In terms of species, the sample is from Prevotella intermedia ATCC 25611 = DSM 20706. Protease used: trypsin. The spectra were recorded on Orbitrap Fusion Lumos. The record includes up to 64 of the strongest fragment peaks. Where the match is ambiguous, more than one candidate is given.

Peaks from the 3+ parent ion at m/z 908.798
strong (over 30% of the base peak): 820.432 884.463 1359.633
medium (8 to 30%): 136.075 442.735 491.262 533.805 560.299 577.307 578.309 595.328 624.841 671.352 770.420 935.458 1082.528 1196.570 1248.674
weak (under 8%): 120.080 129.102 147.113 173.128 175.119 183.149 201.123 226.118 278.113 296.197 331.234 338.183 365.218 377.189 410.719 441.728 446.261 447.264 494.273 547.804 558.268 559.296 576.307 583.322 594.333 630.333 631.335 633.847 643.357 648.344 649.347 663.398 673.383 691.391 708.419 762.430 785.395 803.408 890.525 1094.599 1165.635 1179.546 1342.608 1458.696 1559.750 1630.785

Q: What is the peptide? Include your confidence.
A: VGYTHVINPIATVYNFDPQTGVYR (98%)

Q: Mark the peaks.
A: 820.432 y(7) | 884.463 b(8) | 1359.633 y(11) | 491.262 b(9)²⁺ | 935.458 y(8) | 1196.570 y(10) | 136.075 imm(Y) | 770.420 b(7) | 1082.528 y(9) | 1248.674 b(12)-H2O | 624.841 b(12)-H2O²⁺ | 442.735 b(8)²⁺ | 577.307 y(5)-H2O | 1342.608 y(11)-NH3 | 1165.635 b(11) | 338.183 y(2) | 201.123 TV internal | 1094.599 b(10) | 278.113 YN internal | 583.322 b(11)²⁺ | 175.119 y(1) | 547.804 b(10)²⁺ | 558.268 b(5) | 129.102 a(2) | 173.128 TV-CO internal | 120.080 imm(F) | 494.273 y(4) | 410.719 y(7)²⁺ | 633.847 b(12)²⁺ | 803.408 y(7)-NH3 | 1630.785 y(14) | 1179.546 y(10)-NH3 | 226.118 PQ internal | 1559.750 y(13) | 1458.696 y(12)

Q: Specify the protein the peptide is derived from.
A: Uncharacterized protein (CTI18_04000, A0A2G8IAM2), residues 698 to 721; it is shared, with other genes numbering 1.